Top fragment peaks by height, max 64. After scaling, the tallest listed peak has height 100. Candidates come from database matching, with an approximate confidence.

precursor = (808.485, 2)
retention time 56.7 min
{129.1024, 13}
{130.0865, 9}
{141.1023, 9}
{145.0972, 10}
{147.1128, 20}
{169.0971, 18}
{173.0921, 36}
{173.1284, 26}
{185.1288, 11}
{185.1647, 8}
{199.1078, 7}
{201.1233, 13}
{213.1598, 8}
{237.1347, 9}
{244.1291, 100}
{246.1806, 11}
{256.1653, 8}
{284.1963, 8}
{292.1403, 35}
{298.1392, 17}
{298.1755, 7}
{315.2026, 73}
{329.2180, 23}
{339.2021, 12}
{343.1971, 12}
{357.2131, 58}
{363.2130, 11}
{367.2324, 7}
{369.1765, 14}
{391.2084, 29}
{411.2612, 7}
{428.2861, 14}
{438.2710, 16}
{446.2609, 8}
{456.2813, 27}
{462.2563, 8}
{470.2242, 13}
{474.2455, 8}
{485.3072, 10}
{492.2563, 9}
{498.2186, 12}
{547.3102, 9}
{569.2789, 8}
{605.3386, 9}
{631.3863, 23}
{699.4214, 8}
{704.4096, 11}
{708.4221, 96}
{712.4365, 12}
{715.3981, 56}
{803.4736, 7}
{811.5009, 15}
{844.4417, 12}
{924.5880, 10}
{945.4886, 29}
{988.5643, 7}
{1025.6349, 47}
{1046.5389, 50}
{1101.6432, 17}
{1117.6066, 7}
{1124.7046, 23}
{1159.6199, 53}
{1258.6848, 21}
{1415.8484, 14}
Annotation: 147.11 (y1 +K), 315.20 (y3 +PA), 428.29 (y4 +L), 485.31 (y5 +G), 712.44 (y7 +VQ), 811.50 (y8 +V), 924.59 (y9 +L), 1025.63 (y10 +T), 1124.70 (y11 +V), 631.39 (y12 2+ +H), 1415.85 (y14 +PG), 708.42 (y14 2+), 201.12 (b2 +TV), 298.18 (b3 +P), 492.26 (b5 +GH), 129.10 (y1-H2O), 130.09 (y1-NH3), 411.26 (y4-NH3), 699.42 (y14-H2O 2+), 474.25 (b5-H2O), 173.13 (a2), 292.14 (internal-PGH), 339.20 (internal-GLPA), 391.21 (internal-VPGH), 605.34 (internal-PGHVTL)
Sequence: TVPGHVTLVVQGLPAK
Reliability: fairly high
Other contenders: none
Modified residues: none; Molecular formula: C74H126N20O20; Share of listed intensity explained: 42%; Bonds covered: 12 of 15; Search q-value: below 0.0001; Precursor neutral mass: 1614.955 Da; Order not shown by the fragments: T1-V2, V10-Q11, P14-A15
Apparently also in the isolation window: TAALVLTTEPATAEVK [z=2] - 173.09 (b2), 244.13 (b3), 246.18 (y2), 357.21 (b4), 446.26 (y4), 456.28 (b5), 547.31 (y5), 715.40 (y7), 844.44 (y8), 945.49 (y9), 1046.54 (y10), 1159.62 (y11), 1258.68 (y12)

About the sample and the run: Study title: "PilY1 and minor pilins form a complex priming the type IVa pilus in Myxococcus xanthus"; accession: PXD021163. The sample material stems from Myxococcus xanthus DK 1622. The digestion used trypsin. The experiment used Q Exactive as its mass spectrometer.